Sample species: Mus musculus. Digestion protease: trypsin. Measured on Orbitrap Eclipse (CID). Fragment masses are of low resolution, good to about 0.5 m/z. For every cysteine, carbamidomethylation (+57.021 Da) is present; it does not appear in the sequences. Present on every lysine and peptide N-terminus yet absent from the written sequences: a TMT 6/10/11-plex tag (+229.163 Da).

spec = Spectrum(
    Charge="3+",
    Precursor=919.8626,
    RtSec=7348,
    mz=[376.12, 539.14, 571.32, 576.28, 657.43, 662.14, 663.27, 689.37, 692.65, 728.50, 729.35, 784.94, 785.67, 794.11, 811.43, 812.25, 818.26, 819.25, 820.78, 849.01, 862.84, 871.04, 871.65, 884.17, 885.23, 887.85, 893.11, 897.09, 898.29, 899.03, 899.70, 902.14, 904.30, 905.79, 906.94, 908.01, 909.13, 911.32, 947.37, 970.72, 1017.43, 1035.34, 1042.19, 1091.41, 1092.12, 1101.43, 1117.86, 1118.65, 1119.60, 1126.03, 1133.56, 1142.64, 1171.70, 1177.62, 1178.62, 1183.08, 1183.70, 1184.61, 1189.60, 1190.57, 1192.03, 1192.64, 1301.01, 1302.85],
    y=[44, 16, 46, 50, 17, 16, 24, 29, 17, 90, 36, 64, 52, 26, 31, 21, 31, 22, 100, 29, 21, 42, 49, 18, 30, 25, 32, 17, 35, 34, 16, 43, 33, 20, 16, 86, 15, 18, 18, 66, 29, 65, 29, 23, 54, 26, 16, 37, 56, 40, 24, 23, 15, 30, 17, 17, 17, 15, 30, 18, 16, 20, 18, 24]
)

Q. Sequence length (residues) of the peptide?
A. Peptide length = 21 residues.

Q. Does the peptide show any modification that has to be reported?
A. No, nothing to report.

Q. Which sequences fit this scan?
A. IRLISLTDENALAGNEELTVK
Confidence: confident, 99%

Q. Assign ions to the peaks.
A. b13(2+) = 820.78; b11(2+) = 728.50; b16(2+) = 970.72; b17(2+) = 1035.34; b12(2+) = 784.94; y3 = 576.28; b8(2+) = 571.32; y1 = 376.12; y8 = 1118.65; y5 = 818.26; y9 = 1189.60; y17(2+) = 1017.43; y4 = 689.37; b14(2+) = 849.01; y8-17 = 1101.43; b18(2+) = 1091.41; b15(2+) = 905.79; y9 isotope = 1190.57; y6 = 947.37; b15-18(2+) = 897.09; b10(2+) = 692.65; b20(2+) = 1192.03

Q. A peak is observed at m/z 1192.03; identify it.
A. m/z 1192.03 is assigned as b20(2+), that is, the first 20 residues (IRLISLTDENALAGNEELTV), charge 2+.

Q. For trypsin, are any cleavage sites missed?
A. No cut occurred after R2, so the count is 1.